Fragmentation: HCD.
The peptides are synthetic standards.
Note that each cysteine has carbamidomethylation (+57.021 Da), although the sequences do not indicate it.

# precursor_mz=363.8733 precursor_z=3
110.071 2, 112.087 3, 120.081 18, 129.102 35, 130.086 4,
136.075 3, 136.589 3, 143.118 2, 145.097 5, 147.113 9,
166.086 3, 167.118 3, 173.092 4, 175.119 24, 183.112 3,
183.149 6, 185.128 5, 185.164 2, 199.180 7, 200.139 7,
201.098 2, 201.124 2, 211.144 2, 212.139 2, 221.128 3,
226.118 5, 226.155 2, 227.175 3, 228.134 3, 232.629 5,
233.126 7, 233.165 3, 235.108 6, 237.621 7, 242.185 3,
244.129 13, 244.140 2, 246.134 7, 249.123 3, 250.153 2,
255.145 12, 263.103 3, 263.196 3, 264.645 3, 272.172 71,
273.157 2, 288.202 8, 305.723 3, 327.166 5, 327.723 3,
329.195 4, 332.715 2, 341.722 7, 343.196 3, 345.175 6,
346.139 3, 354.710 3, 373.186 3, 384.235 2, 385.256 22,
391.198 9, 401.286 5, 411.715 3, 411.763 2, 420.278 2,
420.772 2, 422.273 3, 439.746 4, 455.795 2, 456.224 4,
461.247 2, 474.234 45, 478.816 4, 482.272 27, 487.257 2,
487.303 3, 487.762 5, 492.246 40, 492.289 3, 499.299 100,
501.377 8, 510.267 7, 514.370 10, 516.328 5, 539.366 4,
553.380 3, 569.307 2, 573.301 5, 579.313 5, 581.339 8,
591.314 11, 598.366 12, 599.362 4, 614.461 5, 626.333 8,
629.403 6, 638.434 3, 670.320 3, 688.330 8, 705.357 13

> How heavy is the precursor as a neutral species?
Result 1088.598 Da; calc: (m/z − 1.00728) × 3.

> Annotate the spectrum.
112.087	imm(R-NH3)
120.081	imm(F)
136.589	y2²⁺
175.119	y1
183.112	internal TV-H2O
183.149	internal LP-CO
200.139	internal NL-CO
201.124	internal TV
211.144	internal LP
221.128	internal FT-CO
226.118	b2-H2O
228.134	internal NL
235.108	internal DF-CO
237.621	b4-H2O²⁺
244.129	b2
249.123	internal FT
250.153	y4²⁺
255.145	y2-NH3
263.103	internal DF
272.172	y2
373.186	b3-H2O
385.256	y3
391.198	b3
474.234	b4-H2O
482.272	y4-NH3
492.246	b4
499.299	y4
573.301	b5-H2O
581.339	y5-NH3
591.314	b5
598.366	y5
688.330	b6-NH3
705.357	b6

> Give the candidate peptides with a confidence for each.
1) KDFTVNLPR: 99%

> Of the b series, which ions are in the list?
b2, b3, b4, b5 and b6.

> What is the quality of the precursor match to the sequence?
The mass error is +0.2 ppm, as the calculated m/z is 363.8732.

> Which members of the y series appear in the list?
y1, y2, y3, y4 and y5.